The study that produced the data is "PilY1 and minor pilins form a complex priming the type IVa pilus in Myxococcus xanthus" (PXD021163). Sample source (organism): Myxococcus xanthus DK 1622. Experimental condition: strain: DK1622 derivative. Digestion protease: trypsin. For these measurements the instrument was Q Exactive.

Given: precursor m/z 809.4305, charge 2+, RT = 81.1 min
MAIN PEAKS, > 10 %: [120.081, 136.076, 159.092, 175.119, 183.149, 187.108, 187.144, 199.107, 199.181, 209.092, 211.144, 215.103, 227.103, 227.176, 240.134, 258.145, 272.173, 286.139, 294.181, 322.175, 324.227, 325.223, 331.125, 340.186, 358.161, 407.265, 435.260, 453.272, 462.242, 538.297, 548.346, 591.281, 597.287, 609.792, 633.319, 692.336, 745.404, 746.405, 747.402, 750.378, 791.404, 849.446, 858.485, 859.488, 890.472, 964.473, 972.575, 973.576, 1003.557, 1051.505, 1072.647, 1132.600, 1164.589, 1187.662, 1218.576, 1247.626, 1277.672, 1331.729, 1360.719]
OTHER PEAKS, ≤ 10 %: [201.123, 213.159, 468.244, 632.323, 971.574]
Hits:
1. VGTIDELVVTETWR - 0.99
Modifications: none | Calculated monoisotopic mass: 1616.8410 Da | Mass error: +3.4 ppm | Cleavages seen: 9 of 13 | Protein's organism: Myxococcus xanthus | Measured neutral mass: 1616.846 Da | Residues whose order the peaks leave open: V1-T3, T10-E11, T12-W13
Interpreted peaks: 791.404: y6, 890.472: y7, 1247.626: y10, 692.336: y5, 175.119: y1, 159.092: Imm-W, 1003.557: y8, 258.145: b3, 1132.600: y9, 240.134: b3-H2O, 358.161: IDE internal, 462.242: y3, 1360.719: y11, 597.287: b6-H2O, 468.244: b5-H2O
Another precursor seems to contribute: EPILLSDVPDSYIR, 2+, precursor 808.93. Ions: 227.103: b2, 340.186: b3, 453.272: b4, 538.297: y4, 750.378: y6, 849.446: y7, 964.473: y8, 1051.505: y9, 1164.589: y10, 1277.672: y11